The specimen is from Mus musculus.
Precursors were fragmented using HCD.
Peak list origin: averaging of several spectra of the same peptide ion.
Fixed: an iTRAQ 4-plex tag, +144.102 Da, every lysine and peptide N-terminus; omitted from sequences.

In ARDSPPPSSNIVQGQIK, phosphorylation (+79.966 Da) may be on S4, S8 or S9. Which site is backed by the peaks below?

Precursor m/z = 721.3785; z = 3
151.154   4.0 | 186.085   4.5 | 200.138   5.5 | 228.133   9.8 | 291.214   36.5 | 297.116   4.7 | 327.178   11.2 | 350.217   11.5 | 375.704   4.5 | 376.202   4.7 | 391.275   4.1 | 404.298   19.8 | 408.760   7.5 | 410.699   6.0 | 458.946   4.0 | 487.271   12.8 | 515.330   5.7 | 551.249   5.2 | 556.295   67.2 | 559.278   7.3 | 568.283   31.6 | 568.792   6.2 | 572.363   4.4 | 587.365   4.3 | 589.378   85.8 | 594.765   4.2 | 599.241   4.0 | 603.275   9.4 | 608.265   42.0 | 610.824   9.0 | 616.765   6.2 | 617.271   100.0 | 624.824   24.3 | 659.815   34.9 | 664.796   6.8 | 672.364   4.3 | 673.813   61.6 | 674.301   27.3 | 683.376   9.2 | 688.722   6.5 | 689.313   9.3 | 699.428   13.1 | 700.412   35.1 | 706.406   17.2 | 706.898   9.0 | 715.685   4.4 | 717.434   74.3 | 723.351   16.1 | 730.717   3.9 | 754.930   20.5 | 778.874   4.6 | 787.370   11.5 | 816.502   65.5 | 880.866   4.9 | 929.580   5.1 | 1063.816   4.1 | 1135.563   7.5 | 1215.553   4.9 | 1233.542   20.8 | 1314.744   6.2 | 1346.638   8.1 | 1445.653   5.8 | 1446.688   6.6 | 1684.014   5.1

It is on S4, making the peptide ARDS[Phospho]PPPSSNIVQGQIK. Checked against y12++ at 706.406, y13++ at 754.930 and y11+ at 1314.744: S4 fits, no fit for S8. With the modification on S4 there is a fit to y12++ at 706.406, y13++ at 754.930 and y11+ at 1314.744; with it on S9 there is not.

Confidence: near certain
Peak labels:
| m/z | ion |
|---|---|
| 186.085 | internal QG |
| 200.138 | internal NI-CO |
| 228.133 | internal NI |
| 291.214 | y1+ |
| 327.178 | b5-H3PO4++ |
| 375.704 | b6-H3PO4++ |
| 404.298 | y2+ |
| 408.760 | y6++ |
| 487.271 | b3+ |
| 515.330 | y3-NH3+ |
| 551.249 | b9-H2O++ |
| 556.295 | b4-H3PO4+ |
| 568.283 | b10-H3PO4++ |
| 568.792 | b10-H3PO4++ 13C |
| 589.378 | y4+ |
| 608.265 | b10-H2O++ |
| 617.271 | b10++ |
| 624.824 | b11-H3PO4++ |
| 664.796 | b11-H2O++ |
| 673.813 | b11++ |
| 688.722 | precursor-H3PO4+++ |
| 700.412 | y5-NH3+ |
| 706.406 | y12++ |
| 706.898 | y12++ 13C |
| 717.434 | y5+ |
| 723.351 | b12++ |
| 754.930 | y13++ |
| 778.874 | b13-NH3++ |
| 787.370 | b13++ |
| 816.502 | y6+ |
| 929.580 | y7+ |
| 1135.563 | b10-H3PO4+ |
| 1233.542 | b10+ |
| 1314.744 | y11+ |
| 1346.638 | b11+ |